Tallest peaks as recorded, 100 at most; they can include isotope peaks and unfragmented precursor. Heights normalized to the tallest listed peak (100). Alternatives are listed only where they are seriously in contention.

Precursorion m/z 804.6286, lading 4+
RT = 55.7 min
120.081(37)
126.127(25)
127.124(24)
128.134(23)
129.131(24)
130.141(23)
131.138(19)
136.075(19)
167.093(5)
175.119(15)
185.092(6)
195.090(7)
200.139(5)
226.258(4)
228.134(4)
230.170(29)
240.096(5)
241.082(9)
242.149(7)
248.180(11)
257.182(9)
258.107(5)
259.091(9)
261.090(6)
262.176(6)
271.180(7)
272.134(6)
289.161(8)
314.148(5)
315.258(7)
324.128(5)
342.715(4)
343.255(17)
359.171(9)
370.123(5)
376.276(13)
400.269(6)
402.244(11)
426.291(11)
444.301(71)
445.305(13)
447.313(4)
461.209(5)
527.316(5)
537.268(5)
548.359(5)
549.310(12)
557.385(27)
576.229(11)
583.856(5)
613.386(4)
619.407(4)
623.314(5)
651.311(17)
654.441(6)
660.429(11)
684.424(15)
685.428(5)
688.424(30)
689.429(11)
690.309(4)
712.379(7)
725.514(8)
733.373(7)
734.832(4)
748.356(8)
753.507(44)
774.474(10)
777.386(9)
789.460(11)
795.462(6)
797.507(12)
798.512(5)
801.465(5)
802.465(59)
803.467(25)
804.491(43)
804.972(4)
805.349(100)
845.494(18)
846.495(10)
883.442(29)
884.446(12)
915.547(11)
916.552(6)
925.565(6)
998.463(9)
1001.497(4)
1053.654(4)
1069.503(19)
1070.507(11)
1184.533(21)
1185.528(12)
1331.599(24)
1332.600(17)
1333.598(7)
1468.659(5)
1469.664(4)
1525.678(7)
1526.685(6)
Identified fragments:
175.119 → y1
289.161 → y2
402.244 → y3
549.310 → y4
712.379 → y5
883.442 → y7
998.463 → y8
1069.503 → y9
1184.533 → y10
1331.599 → y11
1468.659 → y12
734.832 → y12++
1525.678 → y13
343.255 → b1
444.301 → b2
688.424 → b4
802.465 → b5
915.547 → b6
272.134 → y2-NH3
426.291 → b2-H2O
315.258 → a1
660.429 → a4
774.474 → a5
200.139 → internal NL-CO
228.134 → internal NL
240.096 → internal QE-H2O
241.082 → internal EE-H2O
242.149 → internal LQ
258.107 → internal QE
259.091 → internal EE
261.090 → internal EM
324.128 → internal EGH
359.171 → internal PFN
120.081 → imm. F
136.075 → imm. Y
230.170 → tag ion
126.127 → reporter
127.124 → reporter
128.134 → reporter
129.131 → reporter
130.141 → reporter
131.138 → reporter
445.305 → b2 isotope
689.429 → b4 isotope
803.467 → b5 isotope
884.446 → y7 isotope
916.552 → b6 isotope
1070.507 → y9 isotope
1185.528 → y10 isotope
1332.600 → y11 isotope
1333.598 → y11 2nd isotope
1469.664 → y12 isotope
1526.685 → y13 isotope
Match: (tmt)-ITPFNLQEEMEEGHFDADGNYFLNR, 0.99
PTMs: a TMT 6/10/11-plex tag on the N-terminus
Elemental formula: C140[13C]4H208N35[15N]O46S
Share of listed intensity explained: 61%
Backbone bonds with an ion: 17 of 24
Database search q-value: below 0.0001
Residues whose order the peaks leave open: P3-F4, Q7-E12, G19-N20

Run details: Sample organism: Homo sapiens. The sample: strain: SaOS-2; material: osteosarcoma cells; tmt mix: MST4 overexpression and empty vector control, three replicates each. Digest: trypsin. MS2 spectra: HCD, acquired on Orbitrap Fusion.